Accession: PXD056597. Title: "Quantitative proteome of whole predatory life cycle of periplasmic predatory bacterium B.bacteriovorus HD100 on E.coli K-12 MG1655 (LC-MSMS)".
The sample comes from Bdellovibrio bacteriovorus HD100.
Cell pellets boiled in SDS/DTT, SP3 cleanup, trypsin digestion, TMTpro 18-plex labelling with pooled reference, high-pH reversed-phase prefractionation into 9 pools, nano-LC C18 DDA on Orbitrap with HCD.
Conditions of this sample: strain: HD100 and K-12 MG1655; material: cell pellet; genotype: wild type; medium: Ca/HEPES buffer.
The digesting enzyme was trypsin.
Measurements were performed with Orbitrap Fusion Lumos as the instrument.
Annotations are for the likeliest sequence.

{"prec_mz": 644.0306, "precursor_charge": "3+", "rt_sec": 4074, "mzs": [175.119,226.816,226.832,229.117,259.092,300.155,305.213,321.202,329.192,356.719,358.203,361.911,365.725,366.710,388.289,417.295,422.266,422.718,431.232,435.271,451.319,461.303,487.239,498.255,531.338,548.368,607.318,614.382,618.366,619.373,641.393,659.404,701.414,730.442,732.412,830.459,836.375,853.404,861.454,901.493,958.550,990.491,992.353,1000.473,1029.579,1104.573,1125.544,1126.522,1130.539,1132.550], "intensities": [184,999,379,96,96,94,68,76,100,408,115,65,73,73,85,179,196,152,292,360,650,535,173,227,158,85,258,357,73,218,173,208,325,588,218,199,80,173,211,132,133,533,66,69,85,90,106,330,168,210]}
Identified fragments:
| m/z | ion |
|---|---|
| 451.32 | y1 |
| 730.44 | b5 |
| 461.30 | b2 |
| 614.38 | y2 |
| 701.41 | y3 |
| 498.26 | internal PTAID |
| 659.40 | b4 |
| 830.46 | y4 |
| 641.39 | b4-H2O |
| 958.55 | b7 |
| 901.49 | y5 |
| 300.16 | internal AID |
| 1029.58 | b8 |
| 305.21 | cleaved tag |
Candidate peptides: {"[TMTpro]-GVPTAIDAAESYK[TMTpro]": "99%"}
PTMs: a TMTpro tag on the N-terminus and a TMTpro tag on K13
Molecular formula: C74[13C]14H142N16[15N]4O27
Mass error: -0.2 ppm
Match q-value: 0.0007
Species: Bdellovibrio bacteriovorus
Measured neutral mass: 1929.070 Da
Residues the ladder does not order: G1-V2, P3-T4, I6-D7
Apparently also in the isolation window: [TMTpro]-FNDGDFLR (2+), giving y1 175.12, y3 435.27, y5 607.32, b5 853.40, b6 1000.47